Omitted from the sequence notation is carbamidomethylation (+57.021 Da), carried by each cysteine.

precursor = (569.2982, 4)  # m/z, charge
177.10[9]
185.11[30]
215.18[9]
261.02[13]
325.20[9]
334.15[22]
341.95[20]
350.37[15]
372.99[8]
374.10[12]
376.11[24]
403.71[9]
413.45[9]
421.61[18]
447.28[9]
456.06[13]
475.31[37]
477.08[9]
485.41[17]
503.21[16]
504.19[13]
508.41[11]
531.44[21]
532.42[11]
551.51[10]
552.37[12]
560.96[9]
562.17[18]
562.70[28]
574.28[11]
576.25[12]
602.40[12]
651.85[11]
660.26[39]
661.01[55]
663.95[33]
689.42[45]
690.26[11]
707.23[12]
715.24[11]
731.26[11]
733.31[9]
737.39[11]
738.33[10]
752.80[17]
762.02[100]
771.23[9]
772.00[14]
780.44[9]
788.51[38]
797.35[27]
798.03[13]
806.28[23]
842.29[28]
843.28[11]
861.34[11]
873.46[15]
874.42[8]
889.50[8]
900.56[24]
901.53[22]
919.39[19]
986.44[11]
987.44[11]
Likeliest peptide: DPFHANCLPVHIGTLVELNK - near certain, 99%
Share of listed intensity explained: 22%
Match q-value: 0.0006
Taxon: Mus musculus
Neutral mass: 2273.164 Da
Peak labels: 261.02: y2, 374.10: y3, 503.21: y4, 602.40: y5, 715.24: y6, 873.46: y8, 986.44: y9, 660.26: y12²⁺, 889.50: y16²⁺, 842.29: b7, 421.61: b7²⁺, 576.25: b10²⁺, 780.44: b14²⁺, 185.11: a2, 843.28: b7 isotope, 874.42: y8 isotope

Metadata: The sample is from Mus musculus. The sample: material: oncogene-expressing (E1A, HRas G12V) mouse embryonic fibroblasts; genotype: control shRNA (Renilla); medium: DMEM with 10% FBS. The protease here was trypsin. The measurements used Orbitrap Eclipse as the mass spectrometer and HCD for fragmentation. Fragment tolerance: 0.5 m/z.